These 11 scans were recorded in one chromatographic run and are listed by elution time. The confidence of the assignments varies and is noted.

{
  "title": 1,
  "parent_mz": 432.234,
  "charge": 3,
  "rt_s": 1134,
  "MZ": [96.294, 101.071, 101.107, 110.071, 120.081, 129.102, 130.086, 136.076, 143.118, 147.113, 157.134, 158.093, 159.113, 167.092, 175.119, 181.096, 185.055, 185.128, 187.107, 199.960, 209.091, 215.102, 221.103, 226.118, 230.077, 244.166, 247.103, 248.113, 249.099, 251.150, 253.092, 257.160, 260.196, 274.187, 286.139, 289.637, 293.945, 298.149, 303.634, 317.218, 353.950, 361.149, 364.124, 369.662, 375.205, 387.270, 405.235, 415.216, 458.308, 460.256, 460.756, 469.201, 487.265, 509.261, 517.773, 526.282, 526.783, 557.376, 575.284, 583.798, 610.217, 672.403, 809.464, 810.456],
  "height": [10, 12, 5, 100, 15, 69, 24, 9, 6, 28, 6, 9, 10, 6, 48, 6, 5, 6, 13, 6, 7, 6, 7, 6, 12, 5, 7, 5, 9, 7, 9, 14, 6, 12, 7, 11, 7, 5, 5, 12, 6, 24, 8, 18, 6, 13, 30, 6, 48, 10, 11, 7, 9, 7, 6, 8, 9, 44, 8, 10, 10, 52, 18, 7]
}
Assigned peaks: 101.071 = imm Q | 101.107 = a1 | 110.071 = imm H | 157.134 = int. AI-CO | 158.093 = y1-NH3 | 175.119 = y1 | 185.128 = int. AI | 187.107 = int. DV-CO | 215.102 = int. DV | 226.118 = b2-H2O | 230.077 = int. N(+0.98)N | 253.092 = int. HD | 257.160 = y2-NH3 | 274.187 = y2 | 286.139 = int. DVA | 303.634 = b5-NH3^2 | 361.149 = b6-NH3^2 | 369.662 = b6^2 | 387.270 = y3 | 405.235 = y7^2 | 458.308 = y4 | 460.256 = y8-H2O^2 | 460.756 = y8-H2O^2 isotope | 469.201 = b4-NH3 | 517.773 = y9-NH3^2 | 526.282 = y9^2 | 526.783 = y9^2 isotope | 557.376 = y5 | 575.284 = y10-NH3^2 | 583.798 = y10^2 | 672.403 = y6 | 809.464 = y7
Possible identities:
1) KN(+0.98)NQHDVAIVR (tentative)
2) KNN(+0.98)QHDVAIVR (tentative)
3) KNNQ(+0.98)HDVAIVR (speculative)
The site of the modification is ambiguous.

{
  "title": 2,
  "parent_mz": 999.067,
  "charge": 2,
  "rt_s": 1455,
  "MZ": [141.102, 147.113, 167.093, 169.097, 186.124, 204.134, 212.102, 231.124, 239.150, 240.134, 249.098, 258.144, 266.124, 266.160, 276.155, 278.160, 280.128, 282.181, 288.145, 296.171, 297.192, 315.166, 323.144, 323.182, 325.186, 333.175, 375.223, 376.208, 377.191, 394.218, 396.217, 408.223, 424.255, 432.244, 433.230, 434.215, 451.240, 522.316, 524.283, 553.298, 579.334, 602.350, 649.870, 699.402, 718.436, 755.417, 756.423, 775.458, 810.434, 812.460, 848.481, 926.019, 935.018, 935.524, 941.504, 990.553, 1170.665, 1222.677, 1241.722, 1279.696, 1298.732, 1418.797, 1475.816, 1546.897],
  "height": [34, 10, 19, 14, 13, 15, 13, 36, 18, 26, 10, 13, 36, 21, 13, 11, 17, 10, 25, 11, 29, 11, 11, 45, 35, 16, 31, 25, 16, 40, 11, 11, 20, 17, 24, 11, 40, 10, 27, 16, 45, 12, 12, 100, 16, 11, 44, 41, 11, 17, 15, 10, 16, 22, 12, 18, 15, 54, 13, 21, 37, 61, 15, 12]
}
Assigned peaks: 141.102 = int. PA-CO | 147.113 = y1 | 169.097 = int. PA | 186.124 = b1 | 212.102 = int. PGG | 258.144 = y2-H2O | 266.124 = int. HQ | 276.155 = y2 | 282.181 = int. PAL | 323.182 = b2 | 325.186 = int. PGGI | 375.223 = y3 | 394.218 = int. HQK | 424.255 = int. PGGIV | 433.230 = b3-H2O | 434.215 = b3-NH3 | 451.240 = b3 | 524.283 = int. PALNQ | 553.298 = int. PGGIVE | 579.334 = b4 | 602.350 = y6 | 649.870 = b11^2 | 699.402 = y7 | 755.417 = b14^2 | 775.458 = b6 | 810.434 = y8-NH3 | 926.019 = b17^2 | 941.504 = y9 | 990.553 = parent-NH3^2 | 1170.665 = b10 | 1222.677 = y12 | 1298.732 = b11 | 1418.797 = y14 | 1546.897 = y15
Possible identities:
1) (+57.02)-KHQKPVPALNQPGGIVEK (tentative)
2) KH(+57.02)QKPVPALNQPGGIVEK (speculative)
3) K(+57.02)HQKPVPALNQPGGIVEK (speculative)
The site of the modification is ambiguous.

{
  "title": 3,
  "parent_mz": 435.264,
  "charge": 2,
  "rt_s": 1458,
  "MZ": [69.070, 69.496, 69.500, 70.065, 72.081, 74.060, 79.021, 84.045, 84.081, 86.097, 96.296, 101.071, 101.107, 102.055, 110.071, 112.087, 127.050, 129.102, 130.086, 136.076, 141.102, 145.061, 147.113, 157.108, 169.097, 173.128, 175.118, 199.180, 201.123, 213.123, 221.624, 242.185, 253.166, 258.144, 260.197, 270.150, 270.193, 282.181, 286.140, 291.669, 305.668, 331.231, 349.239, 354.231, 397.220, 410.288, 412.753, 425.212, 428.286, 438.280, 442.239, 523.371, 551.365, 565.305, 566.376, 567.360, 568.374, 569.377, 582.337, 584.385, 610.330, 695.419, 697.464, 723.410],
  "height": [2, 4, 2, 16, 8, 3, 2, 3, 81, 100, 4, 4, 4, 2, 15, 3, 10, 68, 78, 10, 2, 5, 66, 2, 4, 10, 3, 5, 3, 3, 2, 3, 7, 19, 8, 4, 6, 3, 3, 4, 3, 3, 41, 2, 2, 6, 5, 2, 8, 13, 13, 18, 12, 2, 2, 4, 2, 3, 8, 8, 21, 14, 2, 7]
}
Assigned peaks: 70.065 = imm P | 84.081 = imm K-NH3 | 86.097 = imm L/I | 101.107 = imm K | 112.087 = imm R-NH3 | 129.102 = y1-H2O | 130.086 = y1-NH3 | 141.102 = int. PA-CO | 145.061 = a1 | 147.113 = y1 | 169.097 = int. PA | 242.185 = y2-H2O | 258.144 = a2 | 260.197 = y2 | 270.150 = b4^2 | 270.193 = int. LR | 282.181 = int. PAL | 286.140 = b2 | 305.668 = b5^2 | 331.231 = y3 | 349.239 = y6^2 | 425.212 = b3-NH3 | 428.286 = y4 | 438.280 = int. LRPA | 442.239 = b3 | 567.360 = y5-NH3 | 582.337 = a5 | 584.385 = y5 | 610.330 = b5 | 695.419 = a6 | 697.464 = y6 | 723.410 = b6
Possible identities:
1) (+57.02)-DLRPALK (fair)
2) D(+57.02)LRPALK (speculative)
The site of the modification is ambiguous.

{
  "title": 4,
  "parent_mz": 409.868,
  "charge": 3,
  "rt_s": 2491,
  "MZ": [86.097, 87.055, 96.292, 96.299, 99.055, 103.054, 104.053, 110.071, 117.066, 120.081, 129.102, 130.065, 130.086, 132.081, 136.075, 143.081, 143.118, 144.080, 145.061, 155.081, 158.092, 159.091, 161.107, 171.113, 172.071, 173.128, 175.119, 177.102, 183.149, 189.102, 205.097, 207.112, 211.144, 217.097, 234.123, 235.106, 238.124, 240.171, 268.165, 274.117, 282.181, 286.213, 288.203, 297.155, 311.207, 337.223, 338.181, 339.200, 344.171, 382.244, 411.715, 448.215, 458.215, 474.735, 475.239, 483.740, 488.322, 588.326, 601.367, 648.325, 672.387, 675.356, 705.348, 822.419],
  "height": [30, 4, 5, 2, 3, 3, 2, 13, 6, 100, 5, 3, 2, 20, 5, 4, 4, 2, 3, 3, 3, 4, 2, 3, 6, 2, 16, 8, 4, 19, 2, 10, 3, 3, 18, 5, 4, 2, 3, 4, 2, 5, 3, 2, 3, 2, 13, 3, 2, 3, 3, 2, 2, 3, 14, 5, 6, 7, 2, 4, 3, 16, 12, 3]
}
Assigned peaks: none
Possible identities: unassigned

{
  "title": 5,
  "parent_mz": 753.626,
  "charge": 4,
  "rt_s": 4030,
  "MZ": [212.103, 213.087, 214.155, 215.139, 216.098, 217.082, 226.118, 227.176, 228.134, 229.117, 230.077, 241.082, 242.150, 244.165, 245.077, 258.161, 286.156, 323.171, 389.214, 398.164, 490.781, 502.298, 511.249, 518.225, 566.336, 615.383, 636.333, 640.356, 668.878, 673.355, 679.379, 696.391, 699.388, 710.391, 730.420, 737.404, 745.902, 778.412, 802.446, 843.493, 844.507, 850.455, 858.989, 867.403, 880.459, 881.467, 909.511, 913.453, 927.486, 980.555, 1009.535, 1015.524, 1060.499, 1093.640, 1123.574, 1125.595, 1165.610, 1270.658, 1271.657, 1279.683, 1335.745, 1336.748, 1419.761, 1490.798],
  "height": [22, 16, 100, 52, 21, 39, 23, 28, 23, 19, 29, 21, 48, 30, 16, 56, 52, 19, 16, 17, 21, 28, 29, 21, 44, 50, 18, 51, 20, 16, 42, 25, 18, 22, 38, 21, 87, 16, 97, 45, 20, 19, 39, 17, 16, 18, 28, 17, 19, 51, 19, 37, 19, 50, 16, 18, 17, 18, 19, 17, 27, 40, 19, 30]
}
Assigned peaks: 389.214 = y3 | 490.781 = y8^2 | 502.298 = y4 | 615.383 = y5 | 640.356 = y11^2 | 730.420 = y6 | 843.493 = y7 | 980.555 = y8 | 1093.640 = y9
Possible identities:
1) (+57.02)-VWTDEESNQTIIAGMGELHLDIIVDR (speculative)
2) VWTD(+57.02)EESNQTIIAGMGELHLDIIVDR (speculative)
3) VWTDE(+57.02)ESNQTIIAGMGELHLDIIVDR (speculative)
4) VWTDEE(+57.02)SNQTIIAGMGELHLDIIVDR (speculative)
The site of the modification is ambiguous.

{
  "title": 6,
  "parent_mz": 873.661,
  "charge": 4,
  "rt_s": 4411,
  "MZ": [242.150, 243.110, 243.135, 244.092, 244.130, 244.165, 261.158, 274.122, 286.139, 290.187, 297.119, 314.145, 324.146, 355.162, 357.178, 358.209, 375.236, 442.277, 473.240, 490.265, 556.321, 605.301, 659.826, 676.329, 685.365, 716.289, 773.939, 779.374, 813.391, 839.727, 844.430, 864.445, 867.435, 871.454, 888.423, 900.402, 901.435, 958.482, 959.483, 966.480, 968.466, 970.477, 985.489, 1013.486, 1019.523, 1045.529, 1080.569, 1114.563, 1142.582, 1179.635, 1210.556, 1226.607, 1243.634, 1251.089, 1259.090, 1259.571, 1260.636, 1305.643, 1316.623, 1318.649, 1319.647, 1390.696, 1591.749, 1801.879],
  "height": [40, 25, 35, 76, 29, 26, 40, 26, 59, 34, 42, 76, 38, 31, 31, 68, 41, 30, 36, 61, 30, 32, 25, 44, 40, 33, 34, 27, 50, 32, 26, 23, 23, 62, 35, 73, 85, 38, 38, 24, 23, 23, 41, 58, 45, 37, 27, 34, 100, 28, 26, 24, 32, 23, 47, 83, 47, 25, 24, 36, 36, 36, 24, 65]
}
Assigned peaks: 244.092 = int. ADG | 286.139 = int. GLD | 297.119 = b3-NH3 | 314.145 = b3 | 358.209 = y3-NH3 | 375.236 = y3 | 473.240 = y4-NH3 | 490.265 = y4 | 605.301 = y5 | 659.826 = y12^2 | 676.329 = y6 | 716.289 = int. PSC(+57.02)FSH | 813.391 = y7 | 839.727 = y23^3 | 900.402 = y8 | 901.435 = y17^2 | 1013.486 = y9 | 1114.563 = y10 | 1210.556 = y22^2 | 1259.090 = y23^2 | 1318.649 = y12 | 1319.647 = y12 isotope | 1591.749 = y15 | 1801.879 = y17
Possible identities:
1) ANQLGLDFNPSC(+57.02)FSHPLSADGFTLSHADDSIR isolated at M+2 (good)

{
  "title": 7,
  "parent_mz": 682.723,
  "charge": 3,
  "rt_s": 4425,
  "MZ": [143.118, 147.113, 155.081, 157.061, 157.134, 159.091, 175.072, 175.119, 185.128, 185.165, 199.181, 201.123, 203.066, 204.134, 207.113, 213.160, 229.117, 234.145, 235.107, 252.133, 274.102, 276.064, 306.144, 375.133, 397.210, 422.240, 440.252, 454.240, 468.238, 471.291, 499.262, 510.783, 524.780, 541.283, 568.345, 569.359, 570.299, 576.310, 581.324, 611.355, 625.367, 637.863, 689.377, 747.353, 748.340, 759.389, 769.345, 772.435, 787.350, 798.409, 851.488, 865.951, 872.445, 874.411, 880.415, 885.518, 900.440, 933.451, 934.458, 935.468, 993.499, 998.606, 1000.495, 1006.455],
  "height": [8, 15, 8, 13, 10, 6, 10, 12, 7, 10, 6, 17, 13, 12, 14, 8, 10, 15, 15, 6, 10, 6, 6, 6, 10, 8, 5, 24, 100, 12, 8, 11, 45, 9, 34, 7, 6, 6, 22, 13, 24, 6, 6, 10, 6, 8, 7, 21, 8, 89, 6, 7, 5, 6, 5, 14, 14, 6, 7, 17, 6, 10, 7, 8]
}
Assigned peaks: 143.118 = a1 | 147.113 = y1 | 155.081 = int. GP | 157.134 = int. AL-CO | 185.128 = int. AL | 201.123 = int. LD-CO | 204.134 = y2 | 229.117 = int. LD | 252.133 = int. GPP | 422.240 = int. PPGLG | 468.238 = b8^2 | 471.291 = y5 | 499.262 = b4 | 524.780 = b9^2 | 568.345 = y6 | 570.299 = b5 | 581.324 = b10^2 | 625.367 = y7 | 637.863 = b11^2 | 772.435 = y8 | 798.409 = b7 | 885.518 = y9 | 935.468 = b8 | 998.606 = y10
Possible identities:
1) (+57.02)-LRGDALDHLLIFGPPGLGK (fair)

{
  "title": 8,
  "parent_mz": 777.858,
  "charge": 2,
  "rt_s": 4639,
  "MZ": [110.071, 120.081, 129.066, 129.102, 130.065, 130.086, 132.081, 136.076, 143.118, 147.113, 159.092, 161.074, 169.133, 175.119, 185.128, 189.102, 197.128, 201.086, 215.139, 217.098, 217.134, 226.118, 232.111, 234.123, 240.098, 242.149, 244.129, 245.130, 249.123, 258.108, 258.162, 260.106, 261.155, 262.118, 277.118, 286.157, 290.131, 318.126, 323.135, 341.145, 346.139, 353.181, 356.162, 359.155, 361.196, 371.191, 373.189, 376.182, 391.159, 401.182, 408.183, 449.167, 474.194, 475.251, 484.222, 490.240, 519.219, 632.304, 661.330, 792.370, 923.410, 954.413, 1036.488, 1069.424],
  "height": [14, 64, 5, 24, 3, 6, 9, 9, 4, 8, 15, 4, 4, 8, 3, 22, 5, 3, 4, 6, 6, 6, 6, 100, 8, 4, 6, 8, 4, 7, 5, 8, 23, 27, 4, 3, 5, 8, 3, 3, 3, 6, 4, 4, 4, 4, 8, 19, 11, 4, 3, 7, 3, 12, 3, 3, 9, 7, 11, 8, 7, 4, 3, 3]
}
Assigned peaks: 120.081 = imm F | 129.066 = b1 | 159.092 = imm W | 175.119 = y1 | 226.118 = b2 | 361.196 = y2 | 373.189 = b3 | 490.240 = y3 | 954.413 = y7
Possible identities:
1) (+57.02)-APFLDMAFDEWR (fair)

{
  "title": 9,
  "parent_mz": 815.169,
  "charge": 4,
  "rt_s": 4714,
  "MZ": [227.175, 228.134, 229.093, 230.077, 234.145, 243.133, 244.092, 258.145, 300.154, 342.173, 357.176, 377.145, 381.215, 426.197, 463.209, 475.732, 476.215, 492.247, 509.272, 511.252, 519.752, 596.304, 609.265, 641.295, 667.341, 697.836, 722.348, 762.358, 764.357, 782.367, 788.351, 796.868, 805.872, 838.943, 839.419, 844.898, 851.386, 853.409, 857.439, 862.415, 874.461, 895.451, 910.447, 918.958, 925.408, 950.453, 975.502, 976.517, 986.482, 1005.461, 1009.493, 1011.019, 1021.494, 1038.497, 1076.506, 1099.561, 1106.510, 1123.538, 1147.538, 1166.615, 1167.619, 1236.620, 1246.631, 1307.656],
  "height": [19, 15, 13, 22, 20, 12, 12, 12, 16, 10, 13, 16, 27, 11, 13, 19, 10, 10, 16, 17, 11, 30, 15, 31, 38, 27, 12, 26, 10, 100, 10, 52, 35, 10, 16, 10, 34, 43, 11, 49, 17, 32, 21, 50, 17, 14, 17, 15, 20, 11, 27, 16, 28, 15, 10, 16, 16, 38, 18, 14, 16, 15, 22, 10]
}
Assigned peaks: 227.175 = int. LL | 228.134 = int. IN | 229.093 = int. NN | 234.145 = y2 | 243.133 = int. EL | 244.092 = int. NE | 300.154 = int. IDA | 357.176 = int. INE | 381.215 = y3 | 463.209 = b8^2 | 492.247 = y4-NH3 | 509.272 = y4 | 519.752 = b9^2 | 596.304 = y5 | 641.295 = b11^2 | 667.341 = y6 | 697.836 = b12^2 | 762.358 = b13^2 | 764.357 = y7-H2O | 782.367 = y7 | 796.868 = b14-H2O^2 | 805.872 = b14^2 | 853.409 = b15-H2O^2 | 862.415 = b15^2 | 895.451 = y8 | 910.447 = b16-NH3^2 | 918.958 = b16^2 | 925.408 = b8 | 975.502 = b17^2 | 1009.493 = y9 | 1011.019 = b18^2 | 1038.497 = b9 | 1106.510 = y10-NH3 | 1123.538 = y10 | 1166.615 = y21^2 | 1236.620 = y11 | 1307.656 = y12
Possible identities:
1) KDHNSQSQINELESLLLALNNIDASQFSK isolated at M+1 (firm)

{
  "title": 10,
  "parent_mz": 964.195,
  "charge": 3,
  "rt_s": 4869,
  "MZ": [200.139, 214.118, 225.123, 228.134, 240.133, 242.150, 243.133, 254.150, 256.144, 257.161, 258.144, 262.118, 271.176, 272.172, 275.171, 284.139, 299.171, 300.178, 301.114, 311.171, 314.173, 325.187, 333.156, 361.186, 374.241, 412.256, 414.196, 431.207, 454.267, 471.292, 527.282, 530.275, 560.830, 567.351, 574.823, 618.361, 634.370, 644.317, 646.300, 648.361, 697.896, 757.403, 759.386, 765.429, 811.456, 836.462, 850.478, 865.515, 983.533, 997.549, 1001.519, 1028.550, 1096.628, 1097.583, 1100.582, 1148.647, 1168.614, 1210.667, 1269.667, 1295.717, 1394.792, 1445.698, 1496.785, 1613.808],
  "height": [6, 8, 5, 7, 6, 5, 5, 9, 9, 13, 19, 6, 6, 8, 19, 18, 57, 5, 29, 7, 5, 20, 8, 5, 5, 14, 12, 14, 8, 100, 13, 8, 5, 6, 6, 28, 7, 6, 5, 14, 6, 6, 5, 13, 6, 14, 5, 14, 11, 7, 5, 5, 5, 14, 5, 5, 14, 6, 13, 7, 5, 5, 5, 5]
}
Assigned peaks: 200.139 = int. NL-CO | 214.118 = int. VN | 228.134 = int. NL | 242.150 = int. QL | 256.144 = int. PW-CO | 257.161 = y2-H2O | 258.144 = y2-NH3 | 262.118 = int. NF | 271.176 = a2 | 275.171 = y2 | 284.139 = int. PW | 299.171 = b2 | 325.187 = int. PVQ | 333.156 = int. ANF | 361.186 = int. FVN | 374.241 = y3 | 412.256 = b3 | 431.207 = int. PWF | 454.267 = y4-NH3 | 471.292 = y4 | 527.282 = b4 | 530.275 = int. PWFV | 574.823 = b9^2 | 618.361 = y5 | 644.317 = int. PWFVN | 648.361 = b10^2 | 697.896 = b11^2 | 757.403 = int. PWFVNL | 765.429 = y6 | 811.456 = b13^2 | 836.462 = y7 | 865.515 = b7 | 983.533 = y8 | 1097.583 = y9 | 1148.647 = b9 | 1168.614 = y10 | 1269.667 = y11 | 1295.717 = b10 | 1394.792 = b11 | 1496.785 = y13
Possible identities:
1) (+57.02)-IQLDKPLPWFVNLTANFAFFPVQK (fair)

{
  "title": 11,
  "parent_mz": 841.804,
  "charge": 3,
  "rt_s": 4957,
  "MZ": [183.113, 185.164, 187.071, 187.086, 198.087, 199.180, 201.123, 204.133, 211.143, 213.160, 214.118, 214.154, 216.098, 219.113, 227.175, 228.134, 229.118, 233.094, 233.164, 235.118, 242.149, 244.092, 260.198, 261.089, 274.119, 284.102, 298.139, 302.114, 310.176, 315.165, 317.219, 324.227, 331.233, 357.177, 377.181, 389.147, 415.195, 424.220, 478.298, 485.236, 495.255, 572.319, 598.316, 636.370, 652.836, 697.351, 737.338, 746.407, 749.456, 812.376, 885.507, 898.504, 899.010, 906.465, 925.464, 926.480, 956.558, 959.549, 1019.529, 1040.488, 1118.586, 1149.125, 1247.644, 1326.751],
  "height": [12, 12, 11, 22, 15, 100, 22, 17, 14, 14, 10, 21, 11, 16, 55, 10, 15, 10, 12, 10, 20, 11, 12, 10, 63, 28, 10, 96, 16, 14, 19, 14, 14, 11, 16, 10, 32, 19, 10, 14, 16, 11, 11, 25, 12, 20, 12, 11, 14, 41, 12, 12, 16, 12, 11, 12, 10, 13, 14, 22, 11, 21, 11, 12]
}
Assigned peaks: 199.180 = a2 | 227.175 = b2 | 260.198 = y2 | 310.176 = y6-NH3^2 | 331.233 = y3 | 377.181 = int. SAFA | 389.147 = int. MEQ | 478.298 = y4 | 636.370 = y6 | 749.456 = y7 | 898.504 = y16^2 | 899.010 = y16^2 isotope | 1019.529 = b8 | 1149.125 = y20^2 | 1326.751 = b11-H2O
Possible identities:
1) LLMEQLPH(+57.02)LLVEGMLISAFALK (speculative)

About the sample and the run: The analysed material came from Escherichia coli. Protease: trypsin. Instrument = Q Exactive; fragmentation = HCD.